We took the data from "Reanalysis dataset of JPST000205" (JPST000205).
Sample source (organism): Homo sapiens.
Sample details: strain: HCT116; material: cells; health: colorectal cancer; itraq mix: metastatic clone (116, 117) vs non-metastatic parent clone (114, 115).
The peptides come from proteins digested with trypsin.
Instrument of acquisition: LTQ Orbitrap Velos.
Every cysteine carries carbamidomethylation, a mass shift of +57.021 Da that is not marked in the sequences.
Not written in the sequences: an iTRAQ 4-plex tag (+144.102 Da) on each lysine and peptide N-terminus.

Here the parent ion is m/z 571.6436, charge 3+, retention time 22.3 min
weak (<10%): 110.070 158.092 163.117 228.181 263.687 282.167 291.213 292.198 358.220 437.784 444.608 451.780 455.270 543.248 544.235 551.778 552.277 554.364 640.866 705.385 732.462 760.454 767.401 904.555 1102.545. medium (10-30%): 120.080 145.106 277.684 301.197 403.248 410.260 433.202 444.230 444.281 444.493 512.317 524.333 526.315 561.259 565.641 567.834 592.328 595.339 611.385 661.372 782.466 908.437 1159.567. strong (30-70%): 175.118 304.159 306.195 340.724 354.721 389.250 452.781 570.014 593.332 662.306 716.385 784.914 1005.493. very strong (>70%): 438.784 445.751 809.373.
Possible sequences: {"HKGPPVFTQEER": 0.90}
Modified residues: only the fixed ones | Formula: C71[13C]6H121N21[15N]2O21 | Precursor mass error: -9.3 ppm | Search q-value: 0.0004 | Protein match: Ethanolamine-phosphate cytidylyltransferase (PCYT2, Q99447) | Protein positions: 65-76 | Protein's organism: Homo sapiens | Measured neutral mass: 1711.909 Da
Explained peaks:
110.070 → imm H
120.080 → imm F
158.092 → y1-17
175.118 → y1
277.684 → b2^2+
282.167 → b1
304.159 → y2
306.195 → b3^2+
354.721 → b4^2+
403.248 → b5^2+
433.202 → y3
452.781 → b6^2+
526.315 → b7^2+
543.248 → y4-18
544.235 → y4-17
551.778 → y9^2+
552.277 → y9^2+ M+1
554.364 → b2
561.259 → y4
565.641 → precursor-18^3+
567.834 → b8-18^2+
611.385 → b3
640.866 → b9^2+
662.306 → y5
705.385 → b10^2+
716.385 → y11^2+
809.373 → y6
904.555 → b6
908.437 → y7
1005.493 → y8
1102.545 → y9
1159.567 → y10